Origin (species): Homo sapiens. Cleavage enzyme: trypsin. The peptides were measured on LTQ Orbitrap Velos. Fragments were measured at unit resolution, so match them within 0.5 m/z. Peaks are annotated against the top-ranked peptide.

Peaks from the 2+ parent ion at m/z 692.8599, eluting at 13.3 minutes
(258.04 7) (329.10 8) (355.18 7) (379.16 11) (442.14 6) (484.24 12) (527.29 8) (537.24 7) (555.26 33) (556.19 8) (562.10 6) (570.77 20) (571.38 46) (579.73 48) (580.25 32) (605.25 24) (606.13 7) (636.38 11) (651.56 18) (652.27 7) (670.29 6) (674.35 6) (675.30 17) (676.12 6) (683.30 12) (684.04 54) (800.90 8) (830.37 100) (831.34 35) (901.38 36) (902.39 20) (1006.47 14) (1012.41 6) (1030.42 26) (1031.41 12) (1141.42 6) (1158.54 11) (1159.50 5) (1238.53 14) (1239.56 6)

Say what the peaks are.
y3 +CEK = 379.16 | y5 +PE = 605.25 | y7 +PK = 830.37 | y8 +A = 901.38 | y9 +E = 1030.42 | y10 +Q = 1158.54 | y10(2+) = 579.73 | y11(2+) +I = 636.38 | b3 +LIQ = 355.18 | b4 +E = 484.24 | b5 +A = 555.26 | b6 +P = 652.27 | b9 +KPE = 1006.47 | b11 +CE = 1238.53 | y2-18 = 258.04 | y8-18(2+) = 442.14 | y9-18 = 1012.41 | y10-17 = 1141.42 | y10-18(2+) = 570.77 | b5-18 = 537.24 | a5 = 527.29 | prec-18(2+) = 684.04 | b5 13C = 556.19 | y5 13C = 606.13 | y7 13C = 831.34 | y8 13C = 902.39 | y9 13C = 1031.41 | y10 13C = 1159.50 | b11 13C = 1239.56

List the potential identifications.
LIQEAPKPECEK
Certainty: near certain, 99%

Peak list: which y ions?
y3, y5, y7, y8, y9, y10 and y11.

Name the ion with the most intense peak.
The peak at m/z 830.37 is y7: the last 7 residues (PKPECEK), charge 1+.